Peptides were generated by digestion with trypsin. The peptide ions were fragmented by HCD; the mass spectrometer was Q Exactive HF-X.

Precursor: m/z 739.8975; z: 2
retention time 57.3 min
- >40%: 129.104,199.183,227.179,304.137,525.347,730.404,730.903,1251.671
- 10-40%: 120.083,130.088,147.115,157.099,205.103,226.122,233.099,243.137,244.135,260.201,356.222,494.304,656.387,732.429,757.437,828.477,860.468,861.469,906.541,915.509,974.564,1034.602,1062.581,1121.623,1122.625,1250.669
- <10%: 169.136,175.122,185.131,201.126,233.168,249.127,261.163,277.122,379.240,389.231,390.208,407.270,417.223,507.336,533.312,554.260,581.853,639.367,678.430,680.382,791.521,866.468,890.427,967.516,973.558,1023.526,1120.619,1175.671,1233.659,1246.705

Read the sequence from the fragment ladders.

A neutral mass of 1477.780 Da follows from the precursor at m/z 739.8975 with charge 2+.

The y series goes from the C-terminus, and its starting value is water plus a proton (19.018):
y1 147.115: +128.097 = K
y2 260.201: +113.086 = L/I
y? 525.347: +265.146 = a gap that could be H + K
y? 656.387: +131.040 = M
y? 757.437: +101.050 = T
y? 828.477: +71.040 = A
y? 915.509: +87.032 = S
y? 1062.581: +147.072 = F
y? 1175.671: +113.090 = L/I
y? 1246.705: +71.034 = A
Interval from the last y ion to the full peptide (MH+): 232.08 = a gap that could be M + T

b series (read from the N-terminus; start 1.007, a proton):
b2 233.099: +232.092 = a gap that could be M + T
b3 304.137: +71.038 = A
b4 417.223: +113.086 = L/I

Together the steps give [232.092 Da]ALFSATM[265.146 Da]LK, with each open stretch written as its mass. Any L could be I.

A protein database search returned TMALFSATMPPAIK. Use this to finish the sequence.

- TM: calculated 232.088, observed 232.092
- PPA: calculated 265.143, observed 265.146
Its calculated mass is 1477.767 Da, and the precursor gives 1477.780.

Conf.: 90%
Ions assigned: Imm-F 120.08 | y(1)-H2O 129.10 | y(1)-NH3 130.09 | y(1) 147.12 | a(2) 205.10 | b(2) 233.10 | y(2) 260.20 | b(3) 304.14 | PPAI internal 379.24 | b(4) 417.22 | y(5) 525.35 | y(6)-NH3 639.37 | y(6) 656.39 | parent-H2O++ 730.90 | y(7) 757.44 | y(8) 828.48 | y(9) 915.51 | y(10) 1062.58 | y(11) 1175.67 | y(12) 1246.71